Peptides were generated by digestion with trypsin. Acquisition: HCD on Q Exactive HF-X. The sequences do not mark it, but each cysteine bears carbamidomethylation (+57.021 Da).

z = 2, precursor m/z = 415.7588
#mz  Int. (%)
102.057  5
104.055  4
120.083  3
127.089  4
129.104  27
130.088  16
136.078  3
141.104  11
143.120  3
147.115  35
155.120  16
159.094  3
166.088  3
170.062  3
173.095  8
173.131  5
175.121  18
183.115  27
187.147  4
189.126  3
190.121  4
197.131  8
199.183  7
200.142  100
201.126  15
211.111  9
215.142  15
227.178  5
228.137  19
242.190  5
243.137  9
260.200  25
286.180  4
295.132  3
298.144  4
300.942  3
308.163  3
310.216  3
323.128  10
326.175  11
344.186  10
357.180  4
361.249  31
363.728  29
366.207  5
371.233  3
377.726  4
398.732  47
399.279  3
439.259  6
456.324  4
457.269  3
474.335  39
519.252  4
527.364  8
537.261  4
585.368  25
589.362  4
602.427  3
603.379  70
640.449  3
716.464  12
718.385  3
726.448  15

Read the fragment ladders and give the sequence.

Precursor: m/z 415.7588; charge: 2+; neutral mass: 829.503 Da.

For the y series, read from the C-terminus and start from water plus a proton (19.018):
y1 147.115: +128.097 = K
y2 260.200: +113.085 = L/I
y3 361.249: +101.049 = T
y4 474.335: +113.086 = L/I
y5 603.379: +129.044 = E
y6 716.464: +113.085 = L/I
Delta mass, final y ion to intact peptide (MH+): 114.05 = N

b-ion ladder, read starting at the N-terminus, from a single proton (1.007):
b2 228.137: +227.130 = a gap (could be A + R, or L/I + N, or Q + V, in either order)
b3 357.180: +129.043 = E

The matched sequence, NLEITLK, has a theoretical mass of 829.491 Da. These steps cannot tell L from I.

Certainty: 99%
Explained peaks: a2 at 200.142 | y5 at 603.379 | y4 at 474.335 | y1 at 147.115 | y3 at 361.249 | y1-H2O at 129.104 | y5-H2O at 585.368 | y2 at 260.200 | b2 at 228.137 | y1-NH3 at 130.088 | IT internal at 215.142 | y6 at 716.464 | EIT-H2O internal at 326.175 | EIT internal at 344.186 | LE internal at 243.137 | b2-NH3 at 211.111 | IT-H2O internal at 197.131 | imm E at 102.057 | y2-H2O at 242.190 | IT-CO internal at 187.147 | b3 at 357.180 | y4-H2O at 456.324 | LEIT internal at 457.269